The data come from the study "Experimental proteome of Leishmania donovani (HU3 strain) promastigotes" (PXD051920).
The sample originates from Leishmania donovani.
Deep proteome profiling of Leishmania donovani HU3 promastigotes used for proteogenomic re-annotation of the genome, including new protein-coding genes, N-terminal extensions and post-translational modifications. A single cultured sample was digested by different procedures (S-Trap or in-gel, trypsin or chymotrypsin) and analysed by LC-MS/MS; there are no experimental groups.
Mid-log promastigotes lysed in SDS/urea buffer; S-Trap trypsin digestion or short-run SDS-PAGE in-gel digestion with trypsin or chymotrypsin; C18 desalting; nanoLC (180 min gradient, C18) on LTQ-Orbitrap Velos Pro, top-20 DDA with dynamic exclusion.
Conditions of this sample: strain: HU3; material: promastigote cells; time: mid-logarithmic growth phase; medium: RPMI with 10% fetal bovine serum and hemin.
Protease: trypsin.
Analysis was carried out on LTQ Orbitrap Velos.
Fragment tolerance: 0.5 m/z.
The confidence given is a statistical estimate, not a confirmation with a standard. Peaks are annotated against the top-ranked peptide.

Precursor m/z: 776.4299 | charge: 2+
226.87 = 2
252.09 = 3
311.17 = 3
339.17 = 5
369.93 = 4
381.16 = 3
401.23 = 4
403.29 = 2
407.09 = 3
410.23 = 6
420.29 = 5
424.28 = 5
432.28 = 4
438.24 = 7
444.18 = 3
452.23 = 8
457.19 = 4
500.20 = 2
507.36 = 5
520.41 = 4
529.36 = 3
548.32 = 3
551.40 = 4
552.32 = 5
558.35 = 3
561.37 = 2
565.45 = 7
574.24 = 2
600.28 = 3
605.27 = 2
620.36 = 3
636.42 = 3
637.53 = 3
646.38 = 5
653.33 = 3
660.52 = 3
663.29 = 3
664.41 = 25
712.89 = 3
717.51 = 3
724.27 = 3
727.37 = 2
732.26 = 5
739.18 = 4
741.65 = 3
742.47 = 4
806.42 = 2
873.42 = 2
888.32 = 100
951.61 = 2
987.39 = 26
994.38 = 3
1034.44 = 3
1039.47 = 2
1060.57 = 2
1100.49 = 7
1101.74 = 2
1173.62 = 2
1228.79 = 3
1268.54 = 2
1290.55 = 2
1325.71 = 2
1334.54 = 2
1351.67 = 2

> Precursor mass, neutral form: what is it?
1550.845 Da, found by subtracting 1.00728 from the m/z and multiplying the difference by 2.

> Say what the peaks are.
888.32 y8
987.39 y9
664.41 b7
452.23 b5
1100.49 y10
565.45 b6
420.29 y4
646.38 b7-H2O
424.28 a5
663.29 y6
381.16 b4
548.32 y5
636.42 a7
1268.54 y12
1325.71 y13

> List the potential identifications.
LIGPALVPQDQSDAK
Estimated confidence: 99%

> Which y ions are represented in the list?
y4, y5, y6, y8, y9, y10, y12 and y13.

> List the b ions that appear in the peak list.
b4, b5, b6 and b7.

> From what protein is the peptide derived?
Prefoldin subunit family protein (CGC20_24050, A0A3S5H5M5), residues 65 to 79.

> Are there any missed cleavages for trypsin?
Missed cleavages: none.